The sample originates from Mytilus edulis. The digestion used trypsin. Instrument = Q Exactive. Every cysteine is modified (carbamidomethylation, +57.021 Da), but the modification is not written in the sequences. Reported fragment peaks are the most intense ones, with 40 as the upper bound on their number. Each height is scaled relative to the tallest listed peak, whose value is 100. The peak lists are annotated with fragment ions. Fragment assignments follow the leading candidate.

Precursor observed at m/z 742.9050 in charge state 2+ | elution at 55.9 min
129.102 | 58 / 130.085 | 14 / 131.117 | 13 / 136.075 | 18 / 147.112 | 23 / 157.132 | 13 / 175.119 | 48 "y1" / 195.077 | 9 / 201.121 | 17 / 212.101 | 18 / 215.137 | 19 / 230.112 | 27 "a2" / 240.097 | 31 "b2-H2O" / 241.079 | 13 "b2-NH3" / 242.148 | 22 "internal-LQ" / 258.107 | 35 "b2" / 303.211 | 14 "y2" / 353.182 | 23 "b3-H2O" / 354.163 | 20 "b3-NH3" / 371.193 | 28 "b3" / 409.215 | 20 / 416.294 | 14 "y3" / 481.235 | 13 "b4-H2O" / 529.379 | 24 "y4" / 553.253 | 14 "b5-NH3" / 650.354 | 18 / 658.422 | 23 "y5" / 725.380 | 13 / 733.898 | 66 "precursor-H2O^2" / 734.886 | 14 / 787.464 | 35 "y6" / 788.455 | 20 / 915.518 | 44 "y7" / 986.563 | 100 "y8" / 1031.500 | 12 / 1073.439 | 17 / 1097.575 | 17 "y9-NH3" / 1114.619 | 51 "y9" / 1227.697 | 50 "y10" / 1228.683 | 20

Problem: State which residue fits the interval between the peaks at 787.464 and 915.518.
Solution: With a residue mass of 128.059, glutamine (Q) matches the gap of 128.054.

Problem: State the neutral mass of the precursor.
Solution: (m/z − 1.00728) × 2 = 1483.795 Da.

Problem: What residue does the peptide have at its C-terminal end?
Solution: Arginine [R].

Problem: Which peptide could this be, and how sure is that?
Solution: QELQAQEEILKR
Match confidence: very high